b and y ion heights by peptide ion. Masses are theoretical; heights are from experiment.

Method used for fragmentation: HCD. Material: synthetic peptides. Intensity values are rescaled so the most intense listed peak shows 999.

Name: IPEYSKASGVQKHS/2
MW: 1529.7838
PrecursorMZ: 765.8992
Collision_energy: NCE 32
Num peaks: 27
211.144 90 b2
243.109 559 y2
340.187 150 b3
371.204 90 y3
499.262 50 y4
503.250 50 b4
590.282 50 b5
596.309 150 y11^2
598.331 30 y5
644.848 20 b12^2
655.352 50 y6
660.831 80 y12^2
709.357 999 y13^2
713.378 70 b13^2
718.377 100 b6
742.384 120 y7
789.414 50 b7
813.421 170 y8
876.446 40 b8
941.516 100 y9
1028.548 190 y10
1032.536 70 b10
1160.595 50 b11
1191.612 120 y11
1288.690 100 b12
1320.654 100 y12
1417.707 40 y13

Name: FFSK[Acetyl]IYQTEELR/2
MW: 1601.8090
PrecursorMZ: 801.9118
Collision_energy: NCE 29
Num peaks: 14
175.119 100 y1
288.203 120 y2
295.144 200 b2
417.246 60 y3
546.288 90 y4
552.282 100 b4
647.336 260 y5
654.843 30 y10^2
665.366 80 b5
775.394 240 y6
938.458 999 y7
1051.542 539 y8
1221.647 130 y9
1308.679 330 y10

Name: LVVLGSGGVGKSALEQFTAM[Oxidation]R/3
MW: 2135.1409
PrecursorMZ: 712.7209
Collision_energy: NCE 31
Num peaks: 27
175.119 40 y1
213.160 999 b2
312.228 490 b3
322.154 20 y2
393.191 60 y3
425.312 30 b4
482.334 20 b5
494.239 120 y4
641.308 130 y5
649.332 20 y11^2
677.843 100 y12^2
727.377 30 y13^2
755.888 60 y14^2
769.366 140 y6
784.398 120 y15^2
827.914 160 y16^2
856.425 719 y17^2
872.486 20 b18^2
898.409 120 y7
912.967 390 y18^2
962.501 310 y19^2
1011.493 80 y8
1082.530 60 y9
1125.663 20 b13
1169.562 130 y10
1297.657 10 y11
1354.678 50 y12

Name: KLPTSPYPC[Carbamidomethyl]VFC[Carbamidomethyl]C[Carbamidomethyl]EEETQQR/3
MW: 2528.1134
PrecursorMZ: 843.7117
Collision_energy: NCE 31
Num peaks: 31
175.119 330 y1
242.186 140 b2
303.178 280 y2
312.689 40 b6^2
431.236 280 y3
440.287 40 b4
442.747 40 b8^2
522.763 50 b9^2
527.319 120 b5
532.284 669 y4
540.225 60 y8^2
572.297 90 b10^2
620.240 90 y9^2
624.372 30 b6
645.831 40 b11^2
661.326 619 y5
693.774 40 y10^2
787.435 729 b7
790.369 749 y6
871.850 290 y13^2
919.412 659 y7
1044.518 240 b9
1079.442 999 y8
1143.587 400 b10
1239.473 959 y9
1290.655 170 b11
1386.541 599 y10
1450.686 30 b12
1485.610 120 y11
1645.640 30 y12
1742.693 50 y13

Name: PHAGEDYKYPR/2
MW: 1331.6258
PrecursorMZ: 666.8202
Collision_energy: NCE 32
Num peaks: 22
175.119 67 y1
235.119 999 b2
272.172 100 y2
306.156 89 b3
363.178 11 b4
435.235 67 y3
492.220 22 b5
514.246 11 y8^2
549.764 67 y9^2
563.330 33 y4
607.247 44 b6
618.294 877 y10^2
726.393 278 y5
770.310 22 b7
841.420 111 y6
898.405 11 b8
970.463 33 y7
1027.484 488 y8
1061.469 22 b9
1098.521 988 y9
1158.521 22 b10
1235.580 78 y10

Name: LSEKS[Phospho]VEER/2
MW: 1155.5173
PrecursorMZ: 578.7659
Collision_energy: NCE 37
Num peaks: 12
175.119 679 y1
201.123 300 b2
304.162 999 y2
330.166 30 b3
414.187 440 y6^2
433.204 500 y3
458.261 70 b4
522.224 420 y8^2
532.273 689 y4
699.271 280 y5
827.366 70 y6
1043.441 40 y8

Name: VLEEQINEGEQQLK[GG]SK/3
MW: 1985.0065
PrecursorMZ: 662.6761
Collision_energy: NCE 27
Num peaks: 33
147.113 110 y1
213.160 999 b2
234.145 629 y2
342.202 200 b3
359.216 20 y5^2
423.246 70 y6^2
471.245 120 b4
476.283 679 y3
487.767 20 y7^2
516.278 90 y8^2
580.799 80 y9^2
589.367 589 y4
599.304 240 b5
637.820 250 y10^2
694.362 270 y11^2
712.388 190 b6
717.425 450 y5
758.392 210 y12^2
822.913 300 y13^2
826.430 90 b7
845.484 350 y6
887.434 849 y14^2
943.976 260 y15^2
955.473 70 b8
974.527 140 y7
1012.495 40 b9
1031.548 539 y8
1141.537 40 b10
1160.591 200 y9
1269.596 20 b11
1274.634 410 y10
1387.718 120 y11
1515.776 20 y12

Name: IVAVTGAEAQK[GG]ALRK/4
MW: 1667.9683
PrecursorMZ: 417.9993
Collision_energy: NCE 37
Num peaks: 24
147.113 130 y1
213.160 779 b2
244.171 40 y4^2
284.197 649 b3
303.214 360 y2
365.240 90 y5^2
383.265 60 b4
416.298 330 y3
429.269 100 y6^2
464.788 400 y7^2
487.335 999 y4
529.309 180 y8^2
541.334 50 b6
564.828 190 y9^2
593.339 260 y10^2
643.862 170 y11^2
693.397 40 y12^2
729.473 809 y5
857.532 400 y6
928.569 390 y7
1057.611 180 y8
1128.648 40 y9
1185.670 60 y10
1286.718 20 y11